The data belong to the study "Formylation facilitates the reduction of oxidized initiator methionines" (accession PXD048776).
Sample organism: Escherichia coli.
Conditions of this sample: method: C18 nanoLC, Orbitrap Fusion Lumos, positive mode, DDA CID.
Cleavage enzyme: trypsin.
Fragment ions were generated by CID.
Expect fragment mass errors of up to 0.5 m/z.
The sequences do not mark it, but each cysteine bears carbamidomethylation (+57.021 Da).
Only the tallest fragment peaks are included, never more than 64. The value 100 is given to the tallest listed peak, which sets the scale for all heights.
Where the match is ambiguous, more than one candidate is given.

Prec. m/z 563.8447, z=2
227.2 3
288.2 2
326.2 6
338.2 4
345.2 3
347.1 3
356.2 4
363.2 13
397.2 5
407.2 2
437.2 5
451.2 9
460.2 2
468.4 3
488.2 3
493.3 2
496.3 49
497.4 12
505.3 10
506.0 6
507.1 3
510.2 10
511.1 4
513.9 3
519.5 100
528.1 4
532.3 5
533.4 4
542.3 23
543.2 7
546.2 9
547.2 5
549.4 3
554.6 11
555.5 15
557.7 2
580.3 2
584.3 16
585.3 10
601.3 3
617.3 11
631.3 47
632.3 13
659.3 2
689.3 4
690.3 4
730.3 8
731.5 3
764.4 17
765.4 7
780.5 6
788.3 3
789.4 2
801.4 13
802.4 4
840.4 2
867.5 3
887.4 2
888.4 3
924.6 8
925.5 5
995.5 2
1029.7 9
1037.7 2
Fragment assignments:
347.1,y4
460.2,y5 +I
631.3,y7 +GN
730.3,y8 +V
801.4,y9 +A
227.2,b2 +IL
326.2,b3 +V
397.2,b4 +A
496.3,b5 +V
780.5,b8 +GNI
867.5,b9 +S
924.6,b10 +G
1037.7,b11 +I
995.5,y11-H2O
468.4,a5
554.6,precursor-H2O++
497.4,b5 iso1
632.3,y7 iso1
731.5,y8 iso1
802.4,y9 iso1
925.5,b10 iso1
Hits:
* ILVAVGNISGIA (confidence 0.99)
Modified residues: none
Formula: C51H91N13O15
Calculated monoisotopic mass: 1125.6758 Da
Error: -0.8 ppm
Bond coverage: 9 of 11
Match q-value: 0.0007
Organism: Escherichia coli
Peptide ends: one end was not made by the enzyme
Stretches of unproven order: G6-N7